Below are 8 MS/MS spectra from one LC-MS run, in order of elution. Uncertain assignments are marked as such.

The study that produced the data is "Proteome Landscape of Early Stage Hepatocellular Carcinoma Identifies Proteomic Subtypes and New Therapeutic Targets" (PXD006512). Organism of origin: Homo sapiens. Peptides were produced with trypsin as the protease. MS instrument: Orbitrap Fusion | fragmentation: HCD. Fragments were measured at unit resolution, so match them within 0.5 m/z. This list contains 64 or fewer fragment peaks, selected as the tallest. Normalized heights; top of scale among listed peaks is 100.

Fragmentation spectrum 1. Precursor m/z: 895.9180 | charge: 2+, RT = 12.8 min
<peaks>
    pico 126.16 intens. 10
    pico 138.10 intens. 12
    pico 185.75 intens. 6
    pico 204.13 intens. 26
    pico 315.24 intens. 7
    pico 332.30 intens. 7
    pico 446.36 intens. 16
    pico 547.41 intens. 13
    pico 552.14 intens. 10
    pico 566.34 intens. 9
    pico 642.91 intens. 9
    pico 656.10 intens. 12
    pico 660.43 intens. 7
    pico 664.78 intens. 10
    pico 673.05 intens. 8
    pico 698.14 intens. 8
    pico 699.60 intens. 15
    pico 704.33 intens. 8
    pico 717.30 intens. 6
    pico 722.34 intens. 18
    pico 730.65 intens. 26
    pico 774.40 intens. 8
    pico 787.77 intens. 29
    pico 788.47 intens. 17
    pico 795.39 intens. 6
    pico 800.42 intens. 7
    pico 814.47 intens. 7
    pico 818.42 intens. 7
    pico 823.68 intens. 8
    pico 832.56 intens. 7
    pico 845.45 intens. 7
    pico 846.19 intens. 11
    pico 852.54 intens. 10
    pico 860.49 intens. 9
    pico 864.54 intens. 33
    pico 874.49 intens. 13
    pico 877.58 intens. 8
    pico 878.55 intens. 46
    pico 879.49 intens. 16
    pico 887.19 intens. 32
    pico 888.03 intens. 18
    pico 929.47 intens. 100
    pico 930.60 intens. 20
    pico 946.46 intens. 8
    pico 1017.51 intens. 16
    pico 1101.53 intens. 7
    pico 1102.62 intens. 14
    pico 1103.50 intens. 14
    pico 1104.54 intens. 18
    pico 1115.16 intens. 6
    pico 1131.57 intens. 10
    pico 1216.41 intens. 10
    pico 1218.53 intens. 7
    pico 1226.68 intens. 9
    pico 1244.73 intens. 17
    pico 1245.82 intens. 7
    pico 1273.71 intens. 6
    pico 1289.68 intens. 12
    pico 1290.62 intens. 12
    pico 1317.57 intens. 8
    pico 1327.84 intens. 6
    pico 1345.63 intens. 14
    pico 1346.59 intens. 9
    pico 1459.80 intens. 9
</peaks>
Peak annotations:
204.13	y2
446.36	y4
547.41	y5
566.34	b10(2+)
660.43	y6
673.05	y12(2+)
717.30	b6
730.65	y13(2+) or b13(2+)
774.40	y7
887.19	p-18(2+)
929.47	b8-17
930.60	b8-17 13C
946.46	b8
1017.51	b9
1131.57	b10
1226.68	b11-18
1244.73	b11
1245.82	b11 13C
1345.63	b12
1346.59	b12 13C
1459.80	y13
Peptide candidates:
- TN[Deamidated]DDRNQTANLTNQGK 0.80
- TNDDRN[Deamidated]QTANLTNQGK 0.15
Same sequence; the site is what is uncertain.
Protein: Solute carrier organic anion transporter family member 1B3 (SLCO1B3, Q9NPD5)
Measured neutral mass: 1789.821 Da

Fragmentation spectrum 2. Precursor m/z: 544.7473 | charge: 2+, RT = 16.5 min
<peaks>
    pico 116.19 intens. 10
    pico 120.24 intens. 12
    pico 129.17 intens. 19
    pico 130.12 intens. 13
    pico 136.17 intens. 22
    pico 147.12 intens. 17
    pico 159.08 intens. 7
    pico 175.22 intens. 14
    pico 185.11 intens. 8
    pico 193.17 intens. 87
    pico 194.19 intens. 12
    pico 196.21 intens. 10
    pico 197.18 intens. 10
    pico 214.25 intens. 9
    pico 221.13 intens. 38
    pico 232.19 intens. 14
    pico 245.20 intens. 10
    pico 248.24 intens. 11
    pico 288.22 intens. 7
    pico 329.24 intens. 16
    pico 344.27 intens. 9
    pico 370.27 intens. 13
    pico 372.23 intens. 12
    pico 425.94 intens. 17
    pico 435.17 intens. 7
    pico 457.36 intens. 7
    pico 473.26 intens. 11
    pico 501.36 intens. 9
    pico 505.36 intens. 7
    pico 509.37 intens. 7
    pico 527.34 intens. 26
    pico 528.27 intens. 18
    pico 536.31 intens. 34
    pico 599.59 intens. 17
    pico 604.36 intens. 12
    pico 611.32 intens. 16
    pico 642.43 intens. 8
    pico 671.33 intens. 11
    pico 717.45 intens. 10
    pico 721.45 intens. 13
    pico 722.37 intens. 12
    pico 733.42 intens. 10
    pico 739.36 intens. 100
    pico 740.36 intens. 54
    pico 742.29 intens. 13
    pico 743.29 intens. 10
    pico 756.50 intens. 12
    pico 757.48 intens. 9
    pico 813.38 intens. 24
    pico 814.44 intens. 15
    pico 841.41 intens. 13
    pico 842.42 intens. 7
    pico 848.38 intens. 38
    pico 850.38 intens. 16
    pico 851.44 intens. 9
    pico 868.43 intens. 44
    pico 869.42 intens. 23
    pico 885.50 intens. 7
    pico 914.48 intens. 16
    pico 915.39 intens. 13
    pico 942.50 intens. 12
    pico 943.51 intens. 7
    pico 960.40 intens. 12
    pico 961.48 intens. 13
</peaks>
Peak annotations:
129.17	y1-18
136.17	imm Y
147.12	y1
193.17	a2
221.13	b2
248.24	y2
329.24	y3-18
370.27	y7(2+)
435.17	y8(2+)
505.36	y5
642.43	y6
739.36	y7
740.36	y7 13C
742.29	b7
841.41	b8
842.42	b8 13C
850.38	y8-18
851.44	y8-18 13C
868.43	y8
869.42	y8 13C
942.50	b9
943.51	b9 13C
Peptide candidates:
- GYEPDASVTK + a sodium ion in place of a proton (+21.982 Da) (site open) 0.90
Protein: Ornithine transcarbamylase, mitochondrial (OTC, P00480)
Measured neutral mass: 1087.480 Da

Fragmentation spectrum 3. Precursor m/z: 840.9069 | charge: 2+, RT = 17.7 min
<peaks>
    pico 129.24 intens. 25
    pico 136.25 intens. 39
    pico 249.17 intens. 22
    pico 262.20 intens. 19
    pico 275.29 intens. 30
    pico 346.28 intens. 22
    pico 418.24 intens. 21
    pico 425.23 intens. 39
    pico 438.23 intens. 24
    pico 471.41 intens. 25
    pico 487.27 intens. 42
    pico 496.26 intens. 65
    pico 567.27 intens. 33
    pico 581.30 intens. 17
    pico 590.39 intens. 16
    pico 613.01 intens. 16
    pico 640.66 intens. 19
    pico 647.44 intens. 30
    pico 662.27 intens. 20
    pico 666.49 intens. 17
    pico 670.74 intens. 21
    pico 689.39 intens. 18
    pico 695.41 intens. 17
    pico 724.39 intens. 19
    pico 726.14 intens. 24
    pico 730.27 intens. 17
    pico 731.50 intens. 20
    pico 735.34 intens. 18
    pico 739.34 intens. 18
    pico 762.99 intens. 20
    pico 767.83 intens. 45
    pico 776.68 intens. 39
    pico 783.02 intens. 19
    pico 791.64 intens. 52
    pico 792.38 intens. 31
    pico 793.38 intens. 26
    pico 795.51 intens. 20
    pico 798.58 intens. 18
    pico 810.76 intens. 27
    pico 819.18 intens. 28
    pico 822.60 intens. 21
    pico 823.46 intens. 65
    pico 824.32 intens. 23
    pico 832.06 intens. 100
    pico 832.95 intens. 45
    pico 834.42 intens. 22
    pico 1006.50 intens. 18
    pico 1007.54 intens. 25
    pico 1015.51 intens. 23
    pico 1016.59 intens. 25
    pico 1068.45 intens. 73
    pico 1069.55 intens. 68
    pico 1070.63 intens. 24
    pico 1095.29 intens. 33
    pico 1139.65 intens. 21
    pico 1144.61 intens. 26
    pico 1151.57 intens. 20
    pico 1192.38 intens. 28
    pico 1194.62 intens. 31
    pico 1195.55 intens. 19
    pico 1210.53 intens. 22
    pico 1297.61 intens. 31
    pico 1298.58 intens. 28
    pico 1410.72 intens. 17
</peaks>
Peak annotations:
129.24	y1-18
262.20	y2
471.41	b5
487.27	y4
767.83	b15(2+) or y15-18(2+)
832.06	p-18(2+)
1095.29	b11
1139.65	y10
1194.62	b12
1195.55	b12 13C
1210.53	y11
1297.61	y12
1298.58	y12 13C
1410.72	y13
Peptide candidates:
- KAALSASEGEEVPQDK plus a sodium ion in place of a proton (+21.982 Da), site not determined 0.90
Protein: Apoptosis-inducing factor 1, mitochondrial (AIFM1, O95831)
Measured neutral mass: 1679.799 Da

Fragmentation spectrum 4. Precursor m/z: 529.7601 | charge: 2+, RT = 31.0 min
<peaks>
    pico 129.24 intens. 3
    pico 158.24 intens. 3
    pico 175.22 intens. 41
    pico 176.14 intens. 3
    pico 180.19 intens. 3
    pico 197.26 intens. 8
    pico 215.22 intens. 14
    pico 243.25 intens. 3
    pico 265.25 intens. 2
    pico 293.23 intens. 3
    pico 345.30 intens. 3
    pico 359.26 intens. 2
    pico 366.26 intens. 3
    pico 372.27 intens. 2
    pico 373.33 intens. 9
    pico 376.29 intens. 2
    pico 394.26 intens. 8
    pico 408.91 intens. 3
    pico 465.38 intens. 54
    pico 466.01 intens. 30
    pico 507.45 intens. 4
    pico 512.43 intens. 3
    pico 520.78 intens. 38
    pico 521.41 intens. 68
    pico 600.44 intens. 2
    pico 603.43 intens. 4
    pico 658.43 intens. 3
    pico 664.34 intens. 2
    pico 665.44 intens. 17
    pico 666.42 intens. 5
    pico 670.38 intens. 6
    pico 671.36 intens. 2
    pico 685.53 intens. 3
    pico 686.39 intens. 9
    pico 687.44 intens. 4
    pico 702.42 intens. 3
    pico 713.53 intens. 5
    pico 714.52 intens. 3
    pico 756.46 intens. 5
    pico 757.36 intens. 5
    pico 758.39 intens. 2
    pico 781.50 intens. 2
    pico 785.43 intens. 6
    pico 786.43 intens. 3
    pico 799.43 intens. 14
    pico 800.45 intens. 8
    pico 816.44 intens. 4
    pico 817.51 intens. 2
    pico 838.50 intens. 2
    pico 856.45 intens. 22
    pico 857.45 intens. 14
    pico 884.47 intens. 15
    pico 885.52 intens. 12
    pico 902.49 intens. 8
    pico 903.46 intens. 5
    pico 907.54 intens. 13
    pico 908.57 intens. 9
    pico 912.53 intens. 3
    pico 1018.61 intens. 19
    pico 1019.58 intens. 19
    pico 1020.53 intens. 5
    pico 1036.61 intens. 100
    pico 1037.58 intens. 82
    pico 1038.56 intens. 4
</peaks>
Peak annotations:
158.24	y1-17
175.22	y1
215.22	a2
243.25	b2
366.26	a3
373.33	y3
376.29	b3-18
394.26	b3
408.91	y6(2+)
465.38	y7(2+)
520.78	p-18(2+)
665.44	y5
666.42	y5 13C
686.39	b5
687.44	b5 13C
785.43	b6
786.43	b6 13C
799.43	y6-17
800.45	y6-17 13C
816.44	y6
817.51	y6 13C
856.45	a7
884.47	b7
912.53	y7-17
Peptide candidates:
- EIEYEVVR with a sodium ion in place of a proton (+21.982 Da); the site is not settled 0.90
Measured neutral mass: 1057.506 Da

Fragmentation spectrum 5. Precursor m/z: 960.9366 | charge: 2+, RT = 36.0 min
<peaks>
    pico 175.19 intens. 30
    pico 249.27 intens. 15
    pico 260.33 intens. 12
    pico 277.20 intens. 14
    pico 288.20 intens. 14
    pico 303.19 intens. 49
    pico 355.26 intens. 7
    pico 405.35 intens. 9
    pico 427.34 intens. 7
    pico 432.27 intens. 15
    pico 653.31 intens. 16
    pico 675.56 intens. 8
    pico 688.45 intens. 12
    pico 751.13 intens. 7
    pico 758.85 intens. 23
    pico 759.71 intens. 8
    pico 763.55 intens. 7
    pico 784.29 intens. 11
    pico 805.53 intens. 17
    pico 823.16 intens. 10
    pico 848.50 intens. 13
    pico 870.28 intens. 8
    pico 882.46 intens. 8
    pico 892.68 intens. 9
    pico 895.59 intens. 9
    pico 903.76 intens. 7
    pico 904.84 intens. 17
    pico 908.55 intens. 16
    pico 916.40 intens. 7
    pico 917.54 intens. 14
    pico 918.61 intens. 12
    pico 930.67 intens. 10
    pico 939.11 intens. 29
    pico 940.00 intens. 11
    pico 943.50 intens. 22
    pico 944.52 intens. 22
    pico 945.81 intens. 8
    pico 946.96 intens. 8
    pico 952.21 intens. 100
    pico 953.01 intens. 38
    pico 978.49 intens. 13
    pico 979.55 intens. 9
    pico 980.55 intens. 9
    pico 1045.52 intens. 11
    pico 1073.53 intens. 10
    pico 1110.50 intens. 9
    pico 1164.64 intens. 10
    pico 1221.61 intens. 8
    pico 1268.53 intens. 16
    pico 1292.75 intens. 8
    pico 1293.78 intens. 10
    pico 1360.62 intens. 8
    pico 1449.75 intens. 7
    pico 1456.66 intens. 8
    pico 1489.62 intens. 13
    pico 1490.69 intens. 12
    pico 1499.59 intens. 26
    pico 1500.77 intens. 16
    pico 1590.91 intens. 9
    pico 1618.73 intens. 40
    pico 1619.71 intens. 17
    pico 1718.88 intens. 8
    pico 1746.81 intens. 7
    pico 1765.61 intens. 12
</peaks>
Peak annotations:
175.19	y1
249.27	a2
277.20	b2
303.19	y2
405.35	b3
432.27	y3
653.31	b5
758.85	y12(2+)
823.16	y13(2+)
848.50	y7
895.59	y14-18(2+)
916.40	a7
944.52	b7
952.21	p-18(2+)
1045.52	a8
1073.53	b8
1268.53	y10
1360.62	b11
1489.62	b12
1490.69	b12 13C
1499.59	y12-17
1500.77	y12-17 13C
1618.73	b13
1619.71	b13 13C
1746.81	b14
Peptide candidates:
- LYQPEYQEVSTEEQR, carrying a sodium ion in place of a proton (+21.982 Da) at an undetermined site 0.90
Protein: Hypoxia up-regulated protein 1 (HYOU1, Q9Y4L1)
Measured neutral mass: 1919.859 Da

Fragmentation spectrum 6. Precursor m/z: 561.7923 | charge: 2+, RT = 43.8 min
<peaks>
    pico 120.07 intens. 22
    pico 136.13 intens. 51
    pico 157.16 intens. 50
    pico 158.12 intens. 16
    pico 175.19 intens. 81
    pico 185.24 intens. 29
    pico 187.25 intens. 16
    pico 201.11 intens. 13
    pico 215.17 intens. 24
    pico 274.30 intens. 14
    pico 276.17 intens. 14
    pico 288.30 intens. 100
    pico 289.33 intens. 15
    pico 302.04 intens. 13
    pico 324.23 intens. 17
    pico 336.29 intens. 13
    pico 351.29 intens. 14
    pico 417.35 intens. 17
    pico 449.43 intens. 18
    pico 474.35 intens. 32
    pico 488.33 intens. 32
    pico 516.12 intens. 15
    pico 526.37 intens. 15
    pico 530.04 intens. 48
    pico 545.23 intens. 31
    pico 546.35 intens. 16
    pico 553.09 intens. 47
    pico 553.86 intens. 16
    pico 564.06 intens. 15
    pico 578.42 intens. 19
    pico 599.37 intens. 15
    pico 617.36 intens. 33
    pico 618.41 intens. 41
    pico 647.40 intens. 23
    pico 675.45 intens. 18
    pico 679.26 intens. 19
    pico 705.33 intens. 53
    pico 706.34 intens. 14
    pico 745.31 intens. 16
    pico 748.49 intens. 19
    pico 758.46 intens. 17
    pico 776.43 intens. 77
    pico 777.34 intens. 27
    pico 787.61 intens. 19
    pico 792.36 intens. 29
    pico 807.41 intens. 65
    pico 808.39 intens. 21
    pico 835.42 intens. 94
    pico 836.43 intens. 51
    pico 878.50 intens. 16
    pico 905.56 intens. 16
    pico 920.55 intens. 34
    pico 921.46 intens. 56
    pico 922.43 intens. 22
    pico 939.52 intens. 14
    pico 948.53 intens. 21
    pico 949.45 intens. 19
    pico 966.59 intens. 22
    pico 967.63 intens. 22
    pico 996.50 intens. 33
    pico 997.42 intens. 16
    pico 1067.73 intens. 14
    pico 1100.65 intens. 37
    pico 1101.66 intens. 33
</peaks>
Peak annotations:
157.16	a2
175.19	y1
185.24	b2
288.30	y2
336.29	b3
417.35	y3
449.43	b4
526.37	y8(2+)
545.23	y4
553.09	p-18(2+)
578.42	b5
787.61	y6
835.42	b7
836.43	b7 13C
948.53	b8
Peptide candidates:
- ALELEQELR + a sodium ion in place of a proton (+21.982 Da) (site open) 0.90
Protein: Alanine aminotransferase 1 (GPT, P24298)
Measured neutral mass: 1121.570 Da

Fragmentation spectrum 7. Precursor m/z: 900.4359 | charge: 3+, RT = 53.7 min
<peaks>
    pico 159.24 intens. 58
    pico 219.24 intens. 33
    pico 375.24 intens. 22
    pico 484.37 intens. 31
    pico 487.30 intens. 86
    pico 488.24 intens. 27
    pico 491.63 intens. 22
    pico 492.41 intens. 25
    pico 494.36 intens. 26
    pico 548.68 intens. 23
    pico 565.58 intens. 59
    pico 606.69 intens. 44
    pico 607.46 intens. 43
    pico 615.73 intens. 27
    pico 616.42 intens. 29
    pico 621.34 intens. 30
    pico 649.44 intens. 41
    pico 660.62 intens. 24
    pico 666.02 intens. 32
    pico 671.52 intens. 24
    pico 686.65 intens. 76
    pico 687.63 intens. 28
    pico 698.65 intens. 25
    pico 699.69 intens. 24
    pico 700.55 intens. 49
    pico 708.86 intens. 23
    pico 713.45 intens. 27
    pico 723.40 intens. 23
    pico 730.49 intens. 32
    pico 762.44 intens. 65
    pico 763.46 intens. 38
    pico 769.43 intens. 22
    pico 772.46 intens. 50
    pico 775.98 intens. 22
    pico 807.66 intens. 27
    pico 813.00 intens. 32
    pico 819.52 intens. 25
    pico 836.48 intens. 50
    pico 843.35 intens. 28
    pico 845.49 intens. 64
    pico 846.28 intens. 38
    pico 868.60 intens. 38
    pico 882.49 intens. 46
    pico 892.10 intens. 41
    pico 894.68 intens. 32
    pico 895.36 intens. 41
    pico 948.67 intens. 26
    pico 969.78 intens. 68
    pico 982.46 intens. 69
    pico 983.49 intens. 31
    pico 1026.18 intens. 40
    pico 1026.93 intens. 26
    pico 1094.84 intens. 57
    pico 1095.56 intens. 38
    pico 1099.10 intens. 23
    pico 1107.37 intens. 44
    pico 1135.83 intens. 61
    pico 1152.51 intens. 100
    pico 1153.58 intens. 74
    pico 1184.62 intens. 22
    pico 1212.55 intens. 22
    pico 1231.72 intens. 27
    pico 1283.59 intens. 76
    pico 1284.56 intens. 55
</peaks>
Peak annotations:
159.24	imm W
219.24	a2
375.24	b3
487.30	y4
488.24	y4 13C
494.36	b4-18
565.58	b10(2+)
615.73	b11(2+)
649.44	b5
708.86	b12(2+)
713.45	y6-17
730.49	y6
762.44	b6
763.46	b6 13C
775.98	y20(3+)
819.52	b7
843.35	y14(2+)
845.49	y7
894.68	p-18(3+)
969.78	y17(2+)
982.46	y8
983.49	y8 13C
1026.18	y18(2+)
1094.84	y19(2+)
1095.56	y9
1107.37	b19(2+)
1135.83	b20(2+)
1152.51	y10
1153.58	y10 13C
1283.59	y11
1284.56	y11 13C
Peptide candidates:
- FVQHHIGPVNTWMGLHDQN[Deamidated]GPWK 0.98
Intensity explained: 57%
Protein: Asialoglycoprotein receptor 1 (ASGR1, P07306)
Measured neutral mass: 2698.286 Da

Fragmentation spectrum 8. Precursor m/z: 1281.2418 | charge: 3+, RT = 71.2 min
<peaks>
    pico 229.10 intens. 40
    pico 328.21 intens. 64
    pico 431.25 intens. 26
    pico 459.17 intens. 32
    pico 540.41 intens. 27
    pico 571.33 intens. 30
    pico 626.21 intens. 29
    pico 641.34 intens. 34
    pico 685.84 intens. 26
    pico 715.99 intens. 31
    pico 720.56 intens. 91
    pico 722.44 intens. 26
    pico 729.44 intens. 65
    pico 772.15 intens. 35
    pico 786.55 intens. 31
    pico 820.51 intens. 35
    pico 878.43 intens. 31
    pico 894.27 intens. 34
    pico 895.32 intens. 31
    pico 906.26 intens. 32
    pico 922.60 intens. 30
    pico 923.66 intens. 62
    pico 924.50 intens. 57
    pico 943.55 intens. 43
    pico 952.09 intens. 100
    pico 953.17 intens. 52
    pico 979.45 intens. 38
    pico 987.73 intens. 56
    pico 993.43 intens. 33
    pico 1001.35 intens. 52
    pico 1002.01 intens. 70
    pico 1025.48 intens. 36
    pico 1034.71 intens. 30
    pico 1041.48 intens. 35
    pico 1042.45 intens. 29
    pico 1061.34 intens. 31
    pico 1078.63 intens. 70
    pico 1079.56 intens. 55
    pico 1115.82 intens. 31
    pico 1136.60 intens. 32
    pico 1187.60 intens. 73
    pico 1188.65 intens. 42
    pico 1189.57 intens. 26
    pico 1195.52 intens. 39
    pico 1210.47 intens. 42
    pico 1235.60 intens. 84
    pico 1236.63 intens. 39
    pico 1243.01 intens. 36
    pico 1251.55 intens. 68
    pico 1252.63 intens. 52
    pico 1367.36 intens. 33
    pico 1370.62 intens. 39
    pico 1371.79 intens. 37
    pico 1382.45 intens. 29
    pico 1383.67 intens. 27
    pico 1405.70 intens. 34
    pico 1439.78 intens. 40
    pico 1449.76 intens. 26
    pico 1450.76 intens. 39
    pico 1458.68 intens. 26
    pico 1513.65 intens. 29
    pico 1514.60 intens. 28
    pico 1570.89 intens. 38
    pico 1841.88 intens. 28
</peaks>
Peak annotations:
626.21	y11(2+)
641.34	b6
685.84	b13(2+)
722.44	y6
729.44	b14(2+)
894.27	y8
922.60	b9
923.66	b17(2+)
952.09	b18(2+)
979.45	b10
1001.35	b19(2+)
1041.48	y9
1042.45	y9 13C
1078.63	b11
1079.56	b11 13C
1115.82	b21(2+)
1136.60	y20(2+)
1251.55	y11
1252.63	y11 13C
1370.62	b13
1371.79	b13 13C
1382.45	y12 or y24(2+)
1513.65	y13
1514.60	y13 13C
1570.89	b15
Peptide candidates:
- AFITHAGSHGVYESIC[Carbamidomethyl]N[Deamidated]GVPMVMMPLFGDQM[Oxidation]DNAK 0.80
Measured neutral mass: 3840.704 Da